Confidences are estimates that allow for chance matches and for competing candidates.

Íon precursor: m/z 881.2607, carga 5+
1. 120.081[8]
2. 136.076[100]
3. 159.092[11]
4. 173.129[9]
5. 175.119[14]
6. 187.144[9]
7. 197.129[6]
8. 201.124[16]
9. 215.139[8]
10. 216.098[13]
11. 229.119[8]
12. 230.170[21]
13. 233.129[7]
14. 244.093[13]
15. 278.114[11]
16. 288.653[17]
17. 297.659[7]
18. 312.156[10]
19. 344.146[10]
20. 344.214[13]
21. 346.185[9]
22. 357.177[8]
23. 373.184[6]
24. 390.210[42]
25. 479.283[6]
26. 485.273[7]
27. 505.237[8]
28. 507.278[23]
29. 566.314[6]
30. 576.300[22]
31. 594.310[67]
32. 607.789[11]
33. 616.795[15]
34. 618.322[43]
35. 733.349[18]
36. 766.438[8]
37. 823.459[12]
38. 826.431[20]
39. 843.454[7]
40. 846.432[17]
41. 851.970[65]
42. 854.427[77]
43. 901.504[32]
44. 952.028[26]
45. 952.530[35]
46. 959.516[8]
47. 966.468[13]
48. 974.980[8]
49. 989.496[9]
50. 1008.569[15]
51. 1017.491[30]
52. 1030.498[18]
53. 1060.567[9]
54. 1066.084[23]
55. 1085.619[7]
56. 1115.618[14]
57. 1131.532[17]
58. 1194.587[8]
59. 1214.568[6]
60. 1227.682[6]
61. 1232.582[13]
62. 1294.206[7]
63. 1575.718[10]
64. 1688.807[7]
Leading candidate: NYSPYYNTIDDLK[TMT6plex]DQIVDLTVGNNK[TMT6plex]TLLDIDNTR [99%]
Precursor error: -1.7 ppm; Matched intensity: 59%; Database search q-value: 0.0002; Source protein: Keratin, type I cytoskeletal 9 (KRT9, P35527); Location: 200-233; Taxon: Homo sapiens; Neutral mass: 4401.267 Da
Peak annotations: y1 = 175.119 | y3 = 390.210 | y4 = 505.237 | y5 = 618.322 | y6 = 733.349 | y7 = 846.432 | y8 = 959.516 | y9 = 1060.567 | y11++ = 766.438 | y12++ = 823.459 | y13++ = 851.970 | y14++ = 901.504 | y15++ = 952.028 | y16++ = 1008.569 | y17++ = 1066.084 | y18++ = 1115.618 | b2 = 278.114 | b14++ = 966.468 | b15++ = 1030.498 | y3-NH3 = 373.184 | y13-NH3++ = 843.454 | y20-NH3++ = 1227.682 | int TV-CO = 173.129 | int TI-CO = 187.144 | int TI-H2O = 197.129 | int TV = 201.124 | int TI = 215.139 | int NT = 216.098 | int ID = 229.119 | int DQ = 244.093 | int IDD = 344.146 | int DQI = 357.177 | immonium Y = 136.076 | whole tag = 230.170 | y15++ isotope = 952.530

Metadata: Derived from Drosophila melanogaster. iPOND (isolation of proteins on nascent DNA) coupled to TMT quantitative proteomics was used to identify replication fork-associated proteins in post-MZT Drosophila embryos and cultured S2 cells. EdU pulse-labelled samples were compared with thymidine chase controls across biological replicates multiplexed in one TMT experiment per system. Experimental condition: extract: iPOND streptavidin pull-down of EdU-labelled nascent chromatin; multiplexed conditions: EdU pulse and thymidine chase replicates. Peptides were generated by digestion with trypsin. Note that fragmentation was by HCD.